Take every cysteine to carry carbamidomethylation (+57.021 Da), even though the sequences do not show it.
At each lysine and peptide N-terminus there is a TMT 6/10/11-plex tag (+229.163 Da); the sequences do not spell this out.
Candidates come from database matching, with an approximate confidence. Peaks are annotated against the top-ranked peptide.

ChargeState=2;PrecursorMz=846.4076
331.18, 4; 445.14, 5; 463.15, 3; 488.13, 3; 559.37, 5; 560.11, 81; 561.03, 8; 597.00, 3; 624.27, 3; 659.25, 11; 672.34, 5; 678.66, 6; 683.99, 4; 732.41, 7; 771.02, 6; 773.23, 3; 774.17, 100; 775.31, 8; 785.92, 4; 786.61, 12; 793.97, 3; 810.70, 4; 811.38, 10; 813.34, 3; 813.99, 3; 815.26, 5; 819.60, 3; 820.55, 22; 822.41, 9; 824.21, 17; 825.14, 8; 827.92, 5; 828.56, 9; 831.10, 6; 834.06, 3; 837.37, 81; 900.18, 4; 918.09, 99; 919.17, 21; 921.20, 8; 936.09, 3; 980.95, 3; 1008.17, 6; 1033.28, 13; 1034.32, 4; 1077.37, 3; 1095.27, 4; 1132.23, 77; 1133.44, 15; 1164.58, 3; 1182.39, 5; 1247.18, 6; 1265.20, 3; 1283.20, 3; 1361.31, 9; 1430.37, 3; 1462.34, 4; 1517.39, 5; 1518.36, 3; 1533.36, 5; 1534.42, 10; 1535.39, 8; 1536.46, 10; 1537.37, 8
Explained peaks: {"y5": 597.00, "y6 +S": 683.99, "y7 +S": 771.02, "y8 +F": 918.09, "y9 +D": 1033.28, "y10 +V": 1132.23, "y11(2+) +D": 624.27, "y12 +N": 1361.31, "b1 +T": 331.18, "b2 +N": 445.14, "b3 +D": 560.11, "b4 +V": 659.25, "b5 +D": 774.17, "b6 +F": 921.20, "b7 +S": 1008.17, "b8 +S": 1095.27, "b9 +S": 1182.39, "b10 +T": 1283.20, "b11 +F": 1430.37, "b12 +S": 1517.39, "y8-H2O": 900.18, "b8-H2O": 1077.37, "precursor-H2O(2+)": 837.37, "b3+i": 561.03, "b5+i": 775.31, "y8+i": 919.17, "y9+i": 1034.32, "b12+i": 1518.36}
Match: TNDVDFSSSTFSR
Reliability: high
Modifications: only the fixed ones | Precursor mass error: +0.3 ppm | Matched intensity: 71% | Bonds covered: 12 of 12 | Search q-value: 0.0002 | Protein match: Zinc finger MYM-type protein 2 (Zmym2, Q9CU65) | Species: Mus musculus

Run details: Species sampled: Mus musculus. Digestion was done with trypsin. Fragmentation used: CID. Fragment masses are of low resolution, good to about 0.5 m/z.